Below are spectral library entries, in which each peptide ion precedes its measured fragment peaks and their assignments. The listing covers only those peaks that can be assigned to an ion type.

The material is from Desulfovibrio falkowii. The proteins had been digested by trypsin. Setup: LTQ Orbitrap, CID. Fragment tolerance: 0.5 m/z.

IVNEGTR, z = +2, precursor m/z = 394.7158
[212.8:272] <b2>
[327.0:35] <b3>
[333.2:72] <y3>
[385.9:83] <prec-18^2+>
[456.1:46] <b4>
[462.2:51] <y4>
[576.3:1000] <y5>
[577.3:28] <y5 iso1>
[675.4:60] <y6>
Confidence in the match: near certain

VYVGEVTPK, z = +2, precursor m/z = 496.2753
[234.9:155] <a2>
[262.8:414] <b2>
[345.3:49] <y3>
[487.3:160] <prec-18^2+>
[630.4:352] <y6>
[647.2:105] <b6>
[729.3:1000] <y7>
[748.3:71] <b7>
Confidence in the match: very likely

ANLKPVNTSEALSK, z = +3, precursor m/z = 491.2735
[186.0:565] <b2>
[419.6:670] <b8^2+>
[425.3:350] <y8^2+>
[454.3:508] <b9-18^2+>
[463.4:732] <b9^2+>
[587.2:624] <y11^2+>
[643.9:1000] <y12^2+>
[735.6:400] <y7>
Confidence in the match: near certain